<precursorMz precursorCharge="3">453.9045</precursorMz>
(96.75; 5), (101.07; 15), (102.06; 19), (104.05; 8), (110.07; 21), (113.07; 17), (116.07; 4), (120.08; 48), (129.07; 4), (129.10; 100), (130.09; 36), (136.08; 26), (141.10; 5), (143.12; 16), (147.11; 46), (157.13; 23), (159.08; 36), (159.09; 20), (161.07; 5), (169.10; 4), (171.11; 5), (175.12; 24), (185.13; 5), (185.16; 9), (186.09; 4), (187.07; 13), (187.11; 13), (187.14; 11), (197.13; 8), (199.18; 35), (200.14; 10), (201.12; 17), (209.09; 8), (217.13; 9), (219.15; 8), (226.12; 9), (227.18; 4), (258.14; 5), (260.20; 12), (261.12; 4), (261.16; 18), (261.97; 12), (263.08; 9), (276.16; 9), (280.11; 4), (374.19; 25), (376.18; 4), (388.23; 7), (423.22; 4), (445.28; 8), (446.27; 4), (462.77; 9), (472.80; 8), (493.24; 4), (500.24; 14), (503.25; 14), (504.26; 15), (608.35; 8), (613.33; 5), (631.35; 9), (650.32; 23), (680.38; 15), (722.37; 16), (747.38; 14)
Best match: NKGAELPFDNVR
Match probability: 99%
Modifications: none; Elemental formula: C59H94N18O19; Precursor error: -1.9 ppm; Share of listed intensity explained: 24%; Bond coverage: 6 of 11; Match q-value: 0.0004; Source protein: adenosine deaminase (TRIADDRAFT_61079, B3S9Z4); Position in protein: 27-38
Ions assigned:
(96.75; 5) unknown, (101.07; 15) unknown, (102.06; 19) immonium E, (104.05; 8) unknown, (110.07; 21) unknown, (113.07; 17) b2-H2O(2+), (116.07; 4) unknown, (120.08; 48) immonium F, (129.07; 4) unknown, (129.10; 100) unknown, (130.09; 36) unknown, (136.08; 26) unknown, (141.10; 5) unknown, (143.12; 16) unknown, (147.11; 46) unknown, (157.13; 23) unknown, (159.08; 36) unknown, (159.09; 20) unknown, (161.07; 5) unknown, (169.10; 4) unknown, (171.11; 5) unknown, (175.12; 24) y1, (185.13; 5) unknown, (185.16; 9) unknown, (186.09; 4) unknown, (187.07; 13) unknown, (187.11; 13) unknown, (187.14; 11) unknown, (197.13; 8) unknown, (199.18; 35) unknown, (200.14; 10) unknown, (201.12; 17) unknown, (209.09; 8) unknown, (217.13; 9) unknown, (219.15; 8) unknown, (226.12; 9) b2-NH3, (227.18; 4) unknown, (258.14; 5) unknown, (260.20; 12) unknown, (261.12; 4) unknown, (261.16; 18) unknown, (261.97; 12) unknown, (263.08; 9) unknown, (276.16; 9) unknown, (280.11; 4) unknown, (374.19; 25) y6(2+), (376.18; 4) unknown, (388.23; 7) y3, (423.22; 4) unknown, (445.28; 8) unknown, (446.27; 4) unknown, (462.77; 9) unknown, (472.80; 8) unknown, (493.24; 4) unknown, (500.24; 14) b5, (503.25; 14) y4, (504.26; 15) unknown, (608.35; 8) unknown, (613.33; 5) b6, (631.35; 9) unknown, (650.32; 23) y5, (680.38; 15) unknown, (722.37; 16) unknown, (747.38; 14) y6

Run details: The biological source of the sample is Trichoplax sp. H2. Conditions of this sample: material: whole animals. enzyme=trypsin. The spectra come from Q Exactive, and fragmentation was by HCD.